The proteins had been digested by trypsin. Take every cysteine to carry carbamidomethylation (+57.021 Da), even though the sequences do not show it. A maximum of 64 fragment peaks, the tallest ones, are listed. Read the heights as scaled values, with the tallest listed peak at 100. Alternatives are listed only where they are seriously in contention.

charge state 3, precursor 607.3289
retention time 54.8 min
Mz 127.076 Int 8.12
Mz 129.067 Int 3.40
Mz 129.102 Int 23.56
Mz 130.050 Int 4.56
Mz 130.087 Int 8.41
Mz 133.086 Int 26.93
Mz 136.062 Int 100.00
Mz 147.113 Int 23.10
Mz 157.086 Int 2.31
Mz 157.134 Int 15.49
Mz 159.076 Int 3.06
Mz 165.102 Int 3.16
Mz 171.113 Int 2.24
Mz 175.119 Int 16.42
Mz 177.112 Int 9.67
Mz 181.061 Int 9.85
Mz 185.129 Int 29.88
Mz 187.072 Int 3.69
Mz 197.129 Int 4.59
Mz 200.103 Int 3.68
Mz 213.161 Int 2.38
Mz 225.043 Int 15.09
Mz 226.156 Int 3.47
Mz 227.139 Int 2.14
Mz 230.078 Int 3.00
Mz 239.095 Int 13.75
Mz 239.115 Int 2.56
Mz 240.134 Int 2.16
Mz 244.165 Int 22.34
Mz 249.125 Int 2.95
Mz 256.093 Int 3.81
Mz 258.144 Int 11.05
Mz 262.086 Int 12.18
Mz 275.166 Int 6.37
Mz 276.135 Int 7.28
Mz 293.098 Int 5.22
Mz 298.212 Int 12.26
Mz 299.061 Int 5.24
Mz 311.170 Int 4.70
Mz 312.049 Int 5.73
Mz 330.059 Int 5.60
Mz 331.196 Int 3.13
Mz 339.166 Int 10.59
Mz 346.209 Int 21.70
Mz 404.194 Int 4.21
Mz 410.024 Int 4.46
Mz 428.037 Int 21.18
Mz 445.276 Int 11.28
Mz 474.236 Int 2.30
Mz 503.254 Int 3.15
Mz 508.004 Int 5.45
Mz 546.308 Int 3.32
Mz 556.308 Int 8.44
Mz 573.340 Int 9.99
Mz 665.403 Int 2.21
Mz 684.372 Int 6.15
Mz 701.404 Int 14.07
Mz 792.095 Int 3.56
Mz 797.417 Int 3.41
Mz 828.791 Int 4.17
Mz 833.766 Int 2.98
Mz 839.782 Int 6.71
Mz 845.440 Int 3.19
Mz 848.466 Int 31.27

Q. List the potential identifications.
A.
  IALVNM(+15.99)NSLFQQVAQK | 0.99

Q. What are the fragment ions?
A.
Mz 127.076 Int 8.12 ?
Mz 129.067 Int 3.40 ?
Mz 129.102 Int 23.56 y1-H2O
Mz 130.050 Int 4.56 ?
Mz 130.087 Int 8.41 y1-NH3
Mz 133.086 Int 26.93 ?
Mz 136.062 Int 100.00 ?
Mz 147.113 Int 23.10 y1
Mz 157.086 Int 2.31 ?
Mz 157.134 Int 15.49 a2
Mz 159.076 Int 3.06 ?
Mz 165.102 Int 3.16 ?
Mz 171.113 Int 2.24 ?
Mz 175.119 Int 16.42 ?
Mz 177.112 Int 9.67 ?
Mz 181.061 Int 9.85 ?
Mz 185.129 Int 29.88 b2
Mz 187.072 Int 3.69 ?
Mz 197.129 Int 4.59 ?
Mz 200.103 Int 3.68 ?
Mz 213.161 Int 2.38 ?
Mz 225.043 Int 15.09 ?
Mz 226.156 Int 3.47 ?
Mz 227.139 Int 2.14 ?
Mz 230.078 Int 3.00 ?
Mz 239.095 Int 13.75 ?
Mz 239.115 Int 2.56 ?
Mz 240.134 Int 2.16 ?
Mz 244.165 Int 22.34 ?
Mz 249.125 Int 2.95 ?
Mz 256.093 Int 3.81 ?
Mz 258.144 Int 11.05 y2-NH3
Mz 262.086 Int 12.18 ?
Mz 275.166 Int 6.37 y2
Mz 276.135 Int 7.28 ?
Mz 293.098 Int 5.22 ?
Mz 298.212 Int 12.26 b3
Mz 299.061 Int 5.24 ?
Mz 311.170 Int 4.70 ?
Mz 312.049 Int 5.73 ?
Mz 330.059 Int 5.60 ?
Mz 331.196 Int 3.13 ?
Mz 339.166 Int 10.59 ?
Mz 346.209 Int 21.70 y3
Mz 404.194 Int 4.21 int(FQQ)
Mz 410.024 Int 4.46 ?
Mz 428.037 Int 21.18 ?
Mz 445.276 Int 11.28 y4
Mz 474.236 Int 2.30 int(LVNM(+15.99))
Mz 503.254 Int 3.15 ?
Mz 508.004 Int 5.45 ?
Mz 546.308 Int 3.32 ?
Mz 556.308 Int 8.44 y5-NH3
Mz 573.340 Int 9.99 y5
Mz 665.403 Int 2.21 ?
Mz 684.372 Int 6.15 y6-NH3
Mz 701.404 Int 14.07 y6
Mz 792.095 Int 3.56 ?
Mz 797.417 Int 3.41 ?
Mz 828.791 Int 4.17 ?
Mz 833.766 Int 2.98 ?
Mz 839.782 Int 6.71 ?
Mz 845.440 Int 3.19 y15-NH3++
Mz 848.466 Int 31.27 y7

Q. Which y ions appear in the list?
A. y1, y2, y3, y4, y5, y6 and y7.

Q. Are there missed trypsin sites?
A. None were missed.

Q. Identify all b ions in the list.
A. b2 and b3.